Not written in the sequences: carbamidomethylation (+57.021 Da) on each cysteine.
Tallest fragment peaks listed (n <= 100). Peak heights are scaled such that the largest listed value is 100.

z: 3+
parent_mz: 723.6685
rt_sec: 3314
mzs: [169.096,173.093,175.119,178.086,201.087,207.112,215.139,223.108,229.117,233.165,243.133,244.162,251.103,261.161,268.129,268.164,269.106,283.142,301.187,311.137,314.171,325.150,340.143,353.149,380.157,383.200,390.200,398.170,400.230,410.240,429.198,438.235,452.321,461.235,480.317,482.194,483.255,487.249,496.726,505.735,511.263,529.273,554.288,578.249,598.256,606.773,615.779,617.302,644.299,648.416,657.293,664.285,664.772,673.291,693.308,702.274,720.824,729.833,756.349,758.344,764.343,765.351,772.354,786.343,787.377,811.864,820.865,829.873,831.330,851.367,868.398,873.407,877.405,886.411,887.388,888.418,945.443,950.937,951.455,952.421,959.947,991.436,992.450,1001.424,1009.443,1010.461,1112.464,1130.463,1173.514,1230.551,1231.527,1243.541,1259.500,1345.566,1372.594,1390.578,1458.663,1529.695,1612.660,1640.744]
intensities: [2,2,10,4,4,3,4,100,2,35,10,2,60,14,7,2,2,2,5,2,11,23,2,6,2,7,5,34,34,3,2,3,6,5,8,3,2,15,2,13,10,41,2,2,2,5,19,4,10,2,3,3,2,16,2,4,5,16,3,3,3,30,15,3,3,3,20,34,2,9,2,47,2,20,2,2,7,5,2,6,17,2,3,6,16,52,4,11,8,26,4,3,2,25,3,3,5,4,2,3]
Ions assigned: 175.119 = y1 +R, 400.230 = y3 +PQ, 529.273 = y4 +E, 644.299 = y5 +D, 772.354 = y6 +Q, 873.407 = y7 +T, 1010.461 = y8 +H, 505.735 = y8++, 1230.551 = y10 +GY, 615.779 = y10++, 1345.566 = y11 +D, 673.291 = y11++, 1458.663 = y12 +L, 729.833 = y12++, 1529.695 = y13 +A, 765.351 = y13++, 829.873 = y14++ +E, 886.411 = y15++ +I, 959.947 = y16++ +F, 251.103 = b2 +SY, 398.170 = b3 +F, 820.865 = b14++, 383.200 = y3-NH3, 511.263 = y4-H2O, 992.450 = y8-H2O, 496.726 = y8-H2O++, 606.773 = y10-H2O++, 664.285 = y11-H2O++, 664.772 = y11-NH3++, 720.824 = y12-H2O++, 756.349 = y13-H2O++, 877.405 = y15-H2O++, 950.937 = y16-H2O++, 380.157 = b3-H2O, 811.864 = b14-H2O++, 223.108 = a2, 173.093 = int(EA-CO), 201.087 = int(EA), 215.139 = int(IE-CO), 229.117 = int(LD), 233.165 = int(FI-CO), 243.133 = int(IE), 261.161 = int(FI), 283.142 = int(YF-CO), 311.137 = int(YF), 314.171 = int(IEA), 390.200 = int(FIE), 429.198 = int(EALD)
Candidate peptides:
1) SYFIEALDGYHTQDEPQR (prob. 99%)
Modifications: none
Molecular formula: C96H137N25O33
Theoretical neutral mass: 2167.9811 Da
Share of listed intensity explained: 77%
Bond coverage: 14 of 17
Protein: PCI domain-containing protein (SMACR_02340, A0A8S8ZYV4)
Organism: Sordaria macrospora
Specificity: one end was not made by the enzyme

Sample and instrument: Sample organism: Sordaria macrospora. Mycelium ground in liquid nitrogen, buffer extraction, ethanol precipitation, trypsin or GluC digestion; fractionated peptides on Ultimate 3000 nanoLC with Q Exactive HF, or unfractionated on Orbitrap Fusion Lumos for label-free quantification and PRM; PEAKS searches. Recorded for this sample: strain: R19027 (wild type); genotype: wild type; genome: PRJNA391581; material: mycelium; time: 7 days; medium: BMM liquid medium; method: trypsin digestion, pH 8. Digestion enzyme: trypsin.